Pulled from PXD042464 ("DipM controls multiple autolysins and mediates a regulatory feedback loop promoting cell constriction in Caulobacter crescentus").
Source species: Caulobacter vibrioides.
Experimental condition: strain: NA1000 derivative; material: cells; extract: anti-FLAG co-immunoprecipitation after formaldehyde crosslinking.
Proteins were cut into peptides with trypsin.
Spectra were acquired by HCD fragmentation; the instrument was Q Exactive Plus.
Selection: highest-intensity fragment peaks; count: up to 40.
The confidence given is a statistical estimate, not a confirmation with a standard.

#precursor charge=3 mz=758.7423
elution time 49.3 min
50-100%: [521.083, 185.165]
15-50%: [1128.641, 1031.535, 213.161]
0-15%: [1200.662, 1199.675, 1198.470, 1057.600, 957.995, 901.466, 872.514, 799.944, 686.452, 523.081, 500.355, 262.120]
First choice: IVFNSDAAEKAAANGESVILVR (prob. 0.90)
Mods: none
Theoretical neutral mass: 2273.2016 Da
Mass error: +1.5 ppm
Intensity explained: 65%
Backbone bonds with an ion: 9 of 21
Species: Caulobacter vibrioides
Precursor neutral mass: 2273.205 Da
Order not fixed by the main ion series: I1-V2, N4-D6, A7-K10, A13-N14, G15-E16, S17-V18, I19-R22
Fragment annotation: 185.165 [a2], 213.161 [b2], 262.120 [internal FN], 500.355 [y4], 686.452 [y6], 799.944 [y16++], 872.514 [y8], 957.995 [y19++], 1031.535 [y20++], 1057.600 [y10], 1128.641 [y11], 1199.675 [y12]